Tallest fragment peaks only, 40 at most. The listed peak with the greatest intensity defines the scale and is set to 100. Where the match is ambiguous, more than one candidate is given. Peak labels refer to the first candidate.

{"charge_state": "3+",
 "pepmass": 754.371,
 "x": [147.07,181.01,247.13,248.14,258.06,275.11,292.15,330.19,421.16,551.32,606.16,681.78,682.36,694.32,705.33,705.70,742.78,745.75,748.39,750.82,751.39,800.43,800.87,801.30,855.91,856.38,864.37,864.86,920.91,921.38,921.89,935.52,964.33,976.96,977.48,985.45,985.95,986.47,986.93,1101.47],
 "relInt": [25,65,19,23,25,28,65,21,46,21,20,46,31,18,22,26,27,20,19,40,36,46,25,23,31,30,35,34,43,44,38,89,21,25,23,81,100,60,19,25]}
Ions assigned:
| m/z | ion |
|---|---|
| 147.07 | y1 |
| 248.14 | y2 |
| 275.11 | b2-NH3 |
| 292.15 | b2 |
| 421.16 | b3 |
| 551.32 | y9++ |
| 705.70 | b18+++ |
| 748.39 | precursor-H2O+++ |
| 750.82 | y13++ |
| 800.43 | y14++ |
| 864.37 | y15++ |
| 921.38 | y16++ |
| 964.33 | y8 |
| 976.96 | y17-NH3++ or y17-H2O++ |
| 985.95 | y17++ |
| 1101.47 | y9 |
First choice: YQELQVSAQLHGDRMQETK (confident, 99%)
Matched intensity: 41% | Bonds covered: 9 of 18 | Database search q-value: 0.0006 | Source protein: Keratin, type II cytoskeletal 78 (KRT78, Q8N1N4) | Position in protein: 308-326 | Measured neutral mass: 2260.091 Da

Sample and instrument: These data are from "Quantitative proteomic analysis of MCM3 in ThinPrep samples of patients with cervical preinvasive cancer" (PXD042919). This sample is of Homo sapiens origin. Sample conditions: material: cervical cytology cells (ThinPrep liquid-based sample); method: Orbitrap Fusion, DDA. Peptides were generated by digestion with trypsin. The fragment scans are low resolution (about ±0.5 m/z).